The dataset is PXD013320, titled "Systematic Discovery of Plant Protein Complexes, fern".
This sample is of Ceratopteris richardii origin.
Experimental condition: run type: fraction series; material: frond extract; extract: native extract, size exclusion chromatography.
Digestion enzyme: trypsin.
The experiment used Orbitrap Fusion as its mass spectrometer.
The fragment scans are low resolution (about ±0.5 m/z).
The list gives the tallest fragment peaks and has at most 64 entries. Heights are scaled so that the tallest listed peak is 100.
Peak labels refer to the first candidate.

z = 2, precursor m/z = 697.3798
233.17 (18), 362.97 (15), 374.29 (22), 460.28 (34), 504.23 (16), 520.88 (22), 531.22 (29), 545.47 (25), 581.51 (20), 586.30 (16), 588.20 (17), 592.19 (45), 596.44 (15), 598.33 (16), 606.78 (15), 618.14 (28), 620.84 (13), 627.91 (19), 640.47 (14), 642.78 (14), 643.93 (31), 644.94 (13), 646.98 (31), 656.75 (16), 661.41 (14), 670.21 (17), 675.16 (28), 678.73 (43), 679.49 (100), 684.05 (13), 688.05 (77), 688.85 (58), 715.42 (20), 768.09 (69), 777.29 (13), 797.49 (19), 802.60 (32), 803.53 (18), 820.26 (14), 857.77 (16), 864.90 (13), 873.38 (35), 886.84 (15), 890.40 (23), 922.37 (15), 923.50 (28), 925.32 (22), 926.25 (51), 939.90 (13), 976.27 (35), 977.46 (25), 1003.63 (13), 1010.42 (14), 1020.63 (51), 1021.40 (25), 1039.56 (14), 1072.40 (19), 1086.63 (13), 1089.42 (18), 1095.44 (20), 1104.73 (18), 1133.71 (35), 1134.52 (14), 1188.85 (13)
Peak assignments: 688.05: precursor-H2O 2+, 1020.63: y9, 592.19: b5, 873.38: y8, 1133.71: y10, 802.60: y7, 531.22: y4, 675.16: b6-H2O, 374.29: b3, 1089.42: b10-NH3, 233.17: a2, 803.53: y7 iso1, 1134.52: y10 iso1
Candidates, best first: {"M[Oxidation]ILFATGLENIR": "99%"}
Modifications: oxidation on M1; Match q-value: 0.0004; Protein: asparagine--tRNA ligase (KP509_03G038800, A0A8T2V370); Position in protein: 570-581; Precursor neutral mass: 1392.745 Da